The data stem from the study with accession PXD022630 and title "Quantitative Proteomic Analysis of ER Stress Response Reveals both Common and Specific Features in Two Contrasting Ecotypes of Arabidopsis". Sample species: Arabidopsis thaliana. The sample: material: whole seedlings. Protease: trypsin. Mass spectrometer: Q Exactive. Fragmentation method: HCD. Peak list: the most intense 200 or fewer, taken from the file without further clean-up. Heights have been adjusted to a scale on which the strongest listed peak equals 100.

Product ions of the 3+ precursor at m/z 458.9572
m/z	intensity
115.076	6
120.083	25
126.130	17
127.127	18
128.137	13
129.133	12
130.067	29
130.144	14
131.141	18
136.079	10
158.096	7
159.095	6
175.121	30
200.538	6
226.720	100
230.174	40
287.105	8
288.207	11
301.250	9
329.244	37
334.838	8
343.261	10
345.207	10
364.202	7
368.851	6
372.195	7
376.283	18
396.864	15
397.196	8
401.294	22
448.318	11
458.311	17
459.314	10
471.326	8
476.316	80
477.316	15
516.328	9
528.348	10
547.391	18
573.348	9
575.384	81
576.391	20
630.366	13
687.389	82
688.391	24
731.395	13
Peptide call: (tmt)-VFVIGGGDILR [confident]
Mods: a TMT 6/10/11-plex tag on the N-terminus
Elemental formula: C61[13C]4H108N15[15N]O16
Theoretical neutral mass: 1373.8234 Da
Intensity explained: 68%
Backbone bonds with an ion: 10 of 10
Observed mass: 1373.850 Da
Residues whose order the peaks leave open: none
Ions assigned:
687.389 → y7
575.384 → b3
476.316 → b2
230.174 → intact tag
329.244 → b1
175.121 → y1
120.083 → imm(F)
688.391 → y7 13C
401.294 → y3
576.391 → b3 13C
127.127 → reporter
131.141 → reporter
547.391 → a3
126.130 → reporter
477.316 → b2 13C
130.144 → reporter
128.137 → reporter
630.366 → y6
129.133 → reporter
288.207 → y2
448.318 → a2
301.250 → a1
573.348 → y5
516.328 → y4
287.105 → int. GGGD
158.096 → y1-NH3